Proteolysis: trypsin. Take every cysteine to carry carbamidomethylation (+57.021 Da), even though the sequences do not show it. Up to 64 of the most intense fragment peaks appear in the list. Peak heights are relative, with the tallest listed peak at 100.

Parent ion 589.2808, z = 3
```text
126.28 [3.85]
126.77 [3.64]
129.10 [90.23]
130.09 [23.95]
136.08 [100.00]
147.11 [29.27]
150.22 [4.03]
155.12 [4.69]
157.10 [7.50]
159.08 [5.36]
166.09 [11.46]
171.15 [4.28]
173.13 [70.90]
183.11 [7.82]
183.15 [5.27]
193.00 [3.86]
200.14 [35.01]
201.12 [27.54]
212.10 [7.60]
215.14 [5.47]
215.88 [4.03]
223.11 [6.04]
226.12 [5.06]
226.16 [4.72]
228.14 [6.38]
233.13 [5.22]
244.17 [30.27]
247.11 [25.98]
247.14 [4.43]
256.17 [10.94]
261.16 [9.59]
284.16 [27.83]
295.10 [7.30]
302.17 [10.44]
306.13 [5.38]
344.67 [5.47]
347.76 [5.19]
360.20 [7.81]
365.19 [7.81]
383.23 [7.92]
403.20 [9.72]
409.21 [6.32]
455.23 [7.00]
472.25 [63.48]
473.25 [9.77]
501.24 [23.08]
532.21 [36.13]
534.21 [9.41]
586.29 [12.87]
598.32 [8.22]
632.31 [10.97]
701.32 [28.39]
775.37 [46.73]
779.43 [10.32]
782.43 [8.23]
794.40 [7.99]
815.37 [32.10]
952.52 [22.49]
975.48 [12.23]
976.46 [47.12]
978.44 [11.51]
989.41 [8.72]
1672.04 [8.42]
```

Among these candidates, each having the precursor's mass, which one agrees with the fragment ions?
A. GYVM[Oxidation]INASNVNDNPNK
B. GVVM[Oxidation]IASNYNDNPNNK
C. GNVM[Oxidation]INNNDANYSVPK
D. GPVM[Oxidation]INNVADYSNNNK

B, GVVM[Oxidation]IASNYNDNPNNK.

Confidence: highly likely
Peak identities: a2 129.10, y1-NH3 130.09, immonium Y 136.08, y1 147.11, b2 157.10, AS internal 159.08, NP internal 212.10, VM[Oxidation] internal 247.11, b3 256.17, y2 261.16, VM[Oxidation]I internal 360.20, b4 403.20, y4-NH3 455.23, y4 472.25, y5 586.29, y6 701.32, y7 815.37, y8 978.44